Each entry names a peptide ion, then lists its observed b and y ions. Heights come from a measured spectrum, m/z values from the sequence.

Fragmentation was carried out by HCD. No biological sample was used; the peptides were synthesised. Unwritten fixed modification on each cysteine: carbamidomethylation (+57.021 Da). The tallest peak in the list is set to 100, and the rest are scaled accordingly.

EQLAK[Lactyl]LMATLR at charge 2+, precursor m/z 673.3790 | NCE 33
productMz=175.119; rel_int=14; id=y1
productMz=258.108; rel_int=38; id=b2
productMz=288.203; rel_int=6; id=y2
productMz=371.193; rel_int=10; id=b3
productMz=378.219; rel_int=1; id=b6²⁺
productMz=389.251; rel_int=14; id=y3
productMz=442.230; rel_int=3; id=b4
productMz=452.768; rel_int=5; id=y7²⁺
productMz=460.288; rel_int=28; id=y4
productMz=488.286; rel_int=4; id=y8²⁺
productMz=544.828; rel_int=1; id=y9²⁺
productMz=591.328; rel_int=62; id=y5
productMz=642.346; rel_int=2; id=b5
productMz=704.412; rel_int=100; id=y6
productMz=755.430; rel_int=1; id=b6
productMz=904.528; rel_int=74; id=y7
productMz=975.566; rel_int=93; id=y8
productMz=1088.650; rel_int=65; id=y9
productMz=1171.639; rel_int=1; id=b10
productMz=1216.708; rel_int=1; id=y10

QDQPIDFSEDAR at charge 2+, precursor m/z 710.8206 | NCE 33
productMz=175.119; rel_int=25; id=y1
productMz=244.093; rel_int=18; id=b2
productMz=246.156; rel_int=47; id=y2
productMz=361.183; rel_int=5; id=y3
productMz=372.151; rel_int=14; id=b3
productMz=525.249; rel_int=6; id=y9²⁺
productMz=577.258; rel_int=13; id=y5
productMz=724.326; rel_int=35; id=y6
productMz=839.353; rel_int=45; id=y7
productMz=952.437; rel_int=13; id=y8
productMz=1049.490; rel_int=100; id=y9

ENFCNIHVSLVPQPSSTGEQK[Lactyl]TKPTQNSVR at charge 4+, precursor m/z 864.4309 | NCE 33
productMz=175.119; rel_int=8; id=y1
productMz=244.093; rel_int=4; id=b2
productMz=361.219; rel_int=1; id=y3
productMz=391.161; rel_int=2; id=b3
productMz=475.262; rel_int=3; id=y4
productMz=603.321; rel_int=1; id=y5
productMz=615.844; rel_int=1; id=y10²⁺
productMz=639.661; rel_int=6; id=y17³⁺
productMz=704.369; rel_int=1; id=y6
productMz=714.698; rel_int=3; id=y19³⁺
productMz=747.721; rel_int=1; id=y20³⁺
productMz=772.905; rel_int=4; id=y13²⁺
productMz=801.421; rel_int=38; id=y7
productMz=814.426; rel_int=1; id=y22³⁺
productMz=823.429; rel_int=6; id=y14²⁺
productMz=866.945; rel_int=8; id=y15²⁺
productMz=910.461; rel_int=13; id=y16²⁺
productMz=929.516; rel_int=10; id=y8
productMz=958.987; rel_int=100; id=y17²⁺
productMz=1023.017; rel_int=2; id=y18²⁺
productMz=1030.564; rel_int=10; id=y9
productMz=1071.543; rel_int=29; id=y19²⁺
productMz=1230.680; rel_int=5; id=y10
productMz=1358.739; rel_int=5; id=y11
productMz=1544.803; rel_int=2; id=y13